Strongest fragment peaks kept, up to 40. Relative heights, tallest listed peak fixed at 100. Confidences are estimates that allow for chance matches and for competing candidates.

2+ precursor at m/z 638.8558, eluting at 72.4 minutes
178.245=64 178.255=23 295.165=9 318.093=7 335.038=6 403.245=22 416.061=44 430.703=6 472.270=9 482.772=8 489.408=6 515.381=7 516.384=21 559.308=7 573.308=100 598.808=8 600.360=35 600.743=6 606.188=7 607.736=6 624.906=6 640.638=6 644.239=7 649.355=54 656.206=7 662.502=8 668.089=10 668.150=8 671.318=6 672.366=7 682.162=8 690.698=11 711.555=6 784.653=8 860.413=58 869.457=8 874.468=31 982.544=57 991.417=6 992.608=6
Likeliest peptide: RVFPQPGSLYL
Confidence in the match: 99%
Mods: none
Formula: C61H93N15O15
Monoisotopic mass: 1275.6976 Da
Precursor mass error: -0.4 ppm
Matched intensity: 41%
Measured neutral mass: 1275.697 Da
Residues whose order the peaks leave open: R1-F3, P4-Q5, P6-S8
Annotation: 573.31 b(10)²⁺, 982.54 b(9), 649.36 y(6), 874.47 y(8), 403.25 b(3), 295.17 y(2), 482.77 b(9)-H2O²⁺, 869.46 b(8)

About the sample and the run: Species of origin: Homo sapiens. Experimental condition: material: CD34-enriched hematopoietic progenitor cells from mobilized blood; clinical group: benign (no hematological malignancy); extract: HLA class I peptides (W6/32 immunoaffinity); method: nano-LC-MS/MS, Orbitrap Fusion Lumos, CID, positive. Protease treatment was omitted before the peptides were measured. Spectra were acquired by CID fragmentation.